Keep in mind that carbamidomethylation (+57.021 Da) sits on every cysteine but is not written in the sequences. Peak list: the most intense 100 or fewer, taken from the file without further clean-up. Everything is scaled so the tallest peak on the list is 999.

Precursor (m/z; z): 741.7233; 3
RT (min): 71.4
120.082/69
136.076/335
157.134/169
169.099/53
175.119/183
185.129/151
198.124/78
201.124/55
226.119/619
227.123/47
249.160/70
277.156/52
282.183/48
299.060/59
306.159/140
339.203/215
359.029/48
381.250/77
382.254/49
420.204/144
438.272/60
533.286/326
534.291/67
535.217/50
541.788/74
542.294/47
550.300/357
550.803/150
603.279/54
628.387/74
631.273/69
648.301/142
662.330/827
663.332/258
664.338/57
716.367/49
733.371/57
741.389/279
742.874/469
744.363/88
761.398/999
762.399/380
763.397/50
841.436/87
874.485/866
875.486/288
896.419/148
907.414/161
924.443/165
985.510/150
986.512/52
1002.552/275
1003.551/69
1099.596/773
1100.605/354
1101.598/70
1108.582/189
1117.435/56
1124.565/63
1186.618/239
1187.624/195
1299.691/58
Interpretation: LAEGNYLYLSPQLVEINMR (prob. 99%)
Formula: C100H159N25O30S
Calculated monoisotopic mass: 2222.1405 Da
Precursor mass error: +3.4 ppm
Share of listed intensity explained: 83%
Bond coverage: 13 of 18
Protein match: Outer membrane lipoprotein omp10 (omp10, P0A3P0)
Position in protein: 70-88
Taxon: Brucella abortus
Measured neutral mass: 2222.148 Da
Residues the ladder does not order: L1-A2, E3-Y6, L7-Y8
Assignments: 136.076 Imm-Y, 157.134 a2+, 175.119 y1+, 185.129 b2+, 198.124 int PQ-CO, 201.124 int LS, 226.119 int PQ, 227.123 int PQ 13C, 249.160 int YL-CO, 277.156 int YL, 306.159 y2+, 339.203 int PQL, 420.204 y3+, 438.272 int PQLV, 533.286 y4+, 534.291 y4+ 13C, 541.788 y9-NH3++, 542.294 y9-NH3++ 13C, 550.300 y9++, 550.803 y9++ 13C, 631.273 b6-NH3+, 648.301 b6+, 662.330 y5+, 663.332 y5+ 13C, 664.338 y5+ 13C2, 744.363 b7-NH3+, 761.398 y6+, 762.399 y6+ 13C, 763.397 y6+ 13C2, 874.485 y7+, 875.486 y7+ 13C, 907.414 b8-NH3+, 924.443 b8+, 985.510 y8-NH3+, 986.512 y8-NH3+ 13C, 1002.552 y8+, 1003.551 y8+ 13C, 1099.596 y9+, 1100.605 y9+ 13C, 1124.565 b10+, 1186.618 y10+, 1187.624 y10+ 13C

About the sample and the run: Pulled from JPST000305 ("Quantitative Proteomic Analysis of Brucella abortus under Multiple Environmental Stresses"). This one is from Brucella abortus. Sample details: strain: 104-M; material: cells. The protease here was trypsin. Acquisition instrument: Q Exactive.